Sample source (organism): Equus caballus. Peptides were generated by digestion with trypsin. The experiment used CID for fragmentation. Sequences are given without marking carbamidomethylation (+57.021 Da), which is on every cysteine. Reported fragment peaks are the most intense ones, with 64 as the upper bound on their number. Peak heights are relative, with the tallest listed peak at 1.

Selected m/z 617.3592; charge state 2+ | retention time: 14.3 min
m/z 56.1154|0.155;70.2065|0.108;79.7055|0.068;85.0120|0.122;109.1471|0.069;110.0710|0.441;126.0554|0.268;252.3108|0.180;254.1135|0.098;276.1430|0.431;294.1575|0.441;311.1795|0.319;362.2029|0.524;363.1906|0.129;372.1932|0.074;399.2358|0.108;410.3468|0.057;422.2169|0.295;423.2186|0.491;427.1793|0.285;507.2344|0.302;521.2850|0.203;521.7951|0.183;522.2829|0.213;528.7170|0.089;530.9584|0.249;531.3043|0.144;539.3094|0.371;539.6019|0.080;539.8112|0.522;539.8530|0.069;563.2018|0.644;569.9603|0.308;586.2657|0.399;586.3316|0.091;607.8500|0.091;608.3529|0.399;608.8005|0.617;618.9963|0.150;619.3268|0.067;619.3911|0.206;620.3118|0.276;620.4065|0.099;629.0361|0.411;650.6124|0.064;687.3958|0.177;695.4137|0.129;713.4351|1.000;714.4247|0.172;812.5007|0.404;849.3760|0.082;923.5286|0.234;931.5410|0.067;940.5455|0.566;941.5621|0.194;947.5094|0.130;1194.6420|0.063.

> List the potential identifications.
GVHQVPTVLQR [probable]

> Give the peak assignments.
110.0710 imm H | 276.1430 b(3)-H2O | 294.1575 b(3) | 399.2358 y(3)-NH3 | 422.2169 b(4) | 521.2850 b(5) | 521.7951 b(10)-NH3++ | 539.3094 y(9)++ | 608.3529 p-H2O++ | 713.4351 y(6) | 812.5007 y(7) | 923.5286 y(8)-NH3 | 931.5410 b(9)

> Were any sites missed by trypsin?
The peptide contains none.

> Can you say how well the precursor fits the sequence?
Against the calculated m/z of 617.3568, the error is +4.0 ppm.

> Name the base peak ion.
The ion y(6) accounts for m/z 713.4351: the last 6 residues (PTVLQR), charge 1+.

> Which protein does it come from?
IQ domain-containing protein N (A0A9L0S995), residues 2772 to 2782 (shared; other genes: 4).